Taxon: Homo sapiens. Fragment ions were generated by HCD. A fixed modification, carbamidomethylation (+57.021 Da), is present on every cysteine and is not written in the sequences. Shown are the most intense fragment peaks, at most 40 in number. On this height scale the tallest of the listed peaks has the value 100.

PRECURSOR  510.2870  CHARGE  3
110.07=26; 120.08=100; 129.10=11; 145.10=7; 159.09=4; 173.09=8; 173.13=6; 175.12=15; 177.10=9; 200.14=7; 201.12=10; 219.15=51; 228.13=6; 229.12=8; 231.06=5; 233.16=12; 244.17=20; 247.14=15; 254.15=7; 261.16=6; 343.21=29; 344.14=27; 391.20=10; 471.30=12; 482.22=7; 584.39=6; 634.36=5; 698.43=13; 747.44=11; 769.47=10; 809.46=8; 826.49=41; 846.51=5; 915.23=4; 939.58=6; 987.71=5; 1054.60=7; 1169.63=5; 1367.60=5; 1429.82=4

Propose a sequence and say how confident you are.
{"VFLDDIGANLKPAR": 0.99}

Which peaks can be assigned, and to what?
immonium F	120.08
y1	175.12
int. NL-28	200.14
int. LD-28	201.12
a2	219.15
int. NL	228.13
int. LD	229.12
int. DD	231.06
int. FL-28	233.16
b2	247.14
int. FL	261.16
y3	343.21
int. LDD	344.14
y4	471.30
y5	584.39
y6	698.43
y7	769.47
y8-17	809.46
y8	826.49
y9	939.58
y10	1054.60
y11	1169.63

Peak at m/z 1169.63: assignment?
What appears at m/z 1169.63 is y11, namely the last 11 residues (DDIGANLKPAR), charge 1+.

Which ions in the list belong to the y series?
y1, y3, y4, y5, y6, y7, y8, y9, y10 and y11.